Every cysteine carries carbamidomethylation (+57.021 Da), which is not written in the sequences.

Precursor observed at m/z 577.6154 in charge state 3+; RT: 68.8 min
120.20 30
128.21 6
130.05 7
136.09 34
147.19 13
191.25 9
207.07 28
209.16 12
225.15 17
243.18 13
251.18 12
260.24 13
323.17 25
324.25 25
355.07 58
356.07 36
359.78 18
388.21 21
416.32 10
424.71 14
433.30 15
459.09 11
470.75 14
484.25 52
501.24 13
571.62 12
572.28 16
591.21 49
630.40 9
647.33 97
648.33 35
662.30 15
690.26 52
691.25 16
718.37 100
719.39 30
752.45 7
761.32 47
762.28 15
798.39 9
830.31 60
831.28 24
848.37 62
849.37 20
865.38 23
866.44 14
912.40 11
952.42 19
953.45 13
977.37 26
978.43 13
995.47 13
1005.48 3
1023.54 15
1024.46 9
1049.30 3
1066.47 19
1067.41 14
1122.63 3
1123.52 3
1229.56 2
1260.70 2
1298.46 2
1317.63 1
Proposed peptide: EPNMHVASFAYSHIK
P(correct): 99%
Modified residues: none | Molecular formula: C78H115N21O22S | Monoisotopic mass: 1729.8246 Da | Precursor mass error: -0.1 ppm | Backbone bonds with an ion: 10 of 14 | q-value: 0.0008 | Termini: one end was not made by the enzyme
Annotation: 147.19 -> y1+; 260.24 -> y2+; 484.25 -> y4+; 647.33 -> y5+; 718.37 -> y6+; 359.78 -> y6++; 865.38 -> y7+; 433.30 -> y7++; 952.42 -> y8+; 1023.54 -> y9+; 1122.63 -> y10+; 630.40 -> y11++; 355.07 -> b6++; 130.05 -> y1-NH3+; 243.18 -> y2-NH3+; 1005.48 -> y9-H2O+; 209.16 -> b2-H2O+; 323.17 -> b3-H2O+; 591.21 -> b5-H2O+; 690.26 -> b6-H2O+; 761.32 -> b7-H2O+; 1066.47 -> b10-H2O+; 1229.56 -> b11-H2O+; 1317.63 -> b12-NH3+; 848.37 -> b8-H2O+ or y7-NH3+; 571.62 -> prec-H2O+++; 136.09 -> imm Y; 648.33 -> y5+ isotope; 719.39 -> y6+ isotope; 762.28 -> b7-H2O+ isotope; 953.45 -> y8+ isotope; 1024.46 -> y9+ isotope; 1067.41 -> b10-H2O+ isotope; 1123.52 -> y10+ isotope

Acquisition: Species sampled: Danio rerio. Embryos dissociated with collagenase I; exosomes isolated from supernatant by ultracentrifugation; GFP-trap enrichment; nanoLC C18 100 min gradient on Orbitrap Fusion, HCD with ion trap MS2. Enzyme used for proteolysis: trypsin. Fragmentation was carried out by HCD, with LTQ Orbitrap as the instrument. Fragment tolerance: 0.5 m/z.